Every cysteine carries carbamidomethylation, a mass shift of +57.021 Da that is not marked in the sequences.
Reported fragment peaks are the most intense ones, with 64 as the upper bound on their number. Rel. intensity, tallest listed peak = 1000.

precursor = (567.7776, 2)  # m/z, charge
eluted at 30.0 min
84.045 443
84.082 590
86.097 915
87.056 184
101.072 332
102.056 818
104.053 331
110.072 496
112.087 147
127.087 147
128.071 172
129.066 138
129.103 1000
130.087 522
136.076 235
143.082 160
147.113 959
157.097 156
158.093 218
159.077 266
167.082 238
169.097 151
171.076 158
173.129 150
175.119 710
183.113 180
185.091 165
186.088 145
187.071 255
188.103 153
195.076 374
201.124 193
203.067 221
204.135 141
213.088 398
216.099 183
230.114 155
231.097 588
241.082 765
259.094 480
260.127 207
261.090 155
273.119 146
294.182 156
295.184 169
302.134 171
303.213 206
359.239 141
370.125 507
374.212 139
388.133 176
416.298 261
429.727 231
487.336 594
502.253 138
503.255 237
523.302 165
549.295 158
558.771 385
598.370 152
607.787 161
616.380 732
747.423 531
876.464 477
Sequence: EEEMEALRK
Reliability: high
Elemental formula: C46H79N13O18S; Calculated mass: 1133.5387 Da; Bond coverage: 8 of 8; Stretches of unproven order: none
Ion assignments:
immonium E-H2O 84.045
immonium K-NH3 84.082
immonium L/I 86.097
a(1)+ 102.056
immonium M 104.053
immonium R-NH3 112.087
y(1)-H2O+ 129.103
y(1)-NH3+ 130.087
y(1)+ 147.113
a(2)+ 231.097
b(2)-H2O+ 241.082
b(2)+ 259.094
internal EM 261.090
y(2)+ 303.213
b(3)-H2O+ 370.125
y(6)++ 374.212
b(3)+ 388.133
y(3)+ 416.298
y(7)-H2O++ 429.727
y(4)+ 487.336
y(8)++ 503.255
parent-H2O++ 558.771
y(5)-H2O+ 598.370
y(5)+ 616.380
y(6)+ 747.423
y(7)+ 876.464

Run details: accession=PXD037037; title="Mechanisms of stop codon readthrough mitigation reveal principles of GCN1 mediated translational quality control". The study covers Caenorhabditis elegans and Homo sapiens. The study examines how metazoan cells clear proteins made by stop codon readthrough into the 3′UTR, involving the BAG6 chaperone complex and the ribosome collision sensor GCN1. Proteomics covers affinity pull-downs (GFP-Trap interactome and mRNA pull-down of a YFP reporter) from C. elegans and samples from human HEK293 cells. Proteolysis: trypsin. Mass spectrometer: Q Exactive HF. Fragmentation method: HCD.